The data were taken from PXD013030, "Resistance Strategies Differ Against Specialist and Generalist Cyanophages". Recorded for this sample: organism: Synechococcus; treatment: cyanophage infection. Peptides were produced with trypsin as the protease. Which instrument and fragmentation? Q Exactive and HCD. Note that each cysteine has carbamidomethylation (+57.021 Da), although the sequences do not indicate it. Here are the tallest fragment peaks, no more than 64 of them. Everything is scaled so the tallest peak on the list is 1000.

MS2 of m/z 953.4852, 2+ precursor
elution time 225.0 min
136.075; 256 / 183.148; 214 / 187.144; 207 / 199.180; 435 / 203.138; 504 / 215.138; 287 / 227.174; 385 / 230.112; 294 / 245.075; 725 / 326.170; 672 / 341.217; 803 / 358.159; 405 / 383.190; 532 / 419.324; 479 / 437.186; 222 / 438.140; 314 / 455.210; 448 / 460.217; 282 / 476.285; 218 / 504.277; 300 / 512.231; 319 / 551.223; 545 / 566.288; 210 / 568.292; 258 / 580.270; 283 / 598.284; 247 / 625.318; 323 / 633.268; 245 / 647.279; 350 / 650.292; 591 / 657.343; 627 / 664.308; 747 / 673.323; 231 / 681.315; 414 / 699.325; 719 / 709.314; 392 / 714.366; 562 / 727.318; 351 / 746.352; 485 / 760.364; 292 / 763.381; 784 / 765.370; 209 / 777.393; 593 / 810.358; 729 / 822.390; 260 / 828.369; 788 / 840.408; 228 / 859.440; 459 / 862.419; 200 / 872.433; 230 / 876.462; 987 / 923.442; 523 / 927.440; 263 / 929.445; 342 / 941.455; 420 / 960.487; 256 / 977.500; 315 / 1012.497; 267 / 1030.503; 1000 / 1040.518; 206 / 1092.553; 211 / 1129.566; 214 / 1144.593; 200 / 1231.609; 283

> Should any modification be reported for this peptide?
Nope.

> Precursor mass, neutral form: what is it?
By the relation M = (m/z − 1.00728) × 2, M is 1904.956 Da.

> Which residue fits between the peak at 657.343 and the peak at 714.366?
The difference is 57.023, which corresponds to glycine (G), residue mass 57.021.

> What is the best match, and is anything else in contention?
LINYCLVTGGTGPLDELA
Confidence in the match: 99%

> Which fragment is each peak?
203.138  y2
657.343  y6
714.366  y7
872.433  y9
929.445  y10
1030.503  y11
1129.566  y12
227.174  b2
341.217  b3
504.277  b4
664.308  b5
777.393  b6
876.462  b7
977.500  b8
1012.497  y11-H2O
647.279  b5-NH3
760.364  b6-NH3
859.440  b7-NH3
960.487  b8-NH3
1231.609  b12-H2O
199.180  a2
476.285  a4
326.170  internal PLD
358.159  internal LDE
383.190  internal GPLD
437.186  internal YCL
438.140  internal NYC
455.210  internal PLDE
551.223  internal INYC
568.292  internal PLDEL
136.075  Imm-Y

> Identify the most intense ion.
What appears at m/z 1030.503 is y11, namely the last 11 residues (TGGTGPLDELA), charge 1+.

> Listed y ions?
y2, y6, y7, y9, y10, y11 and y12.

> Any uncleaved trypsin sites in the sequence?
It has none.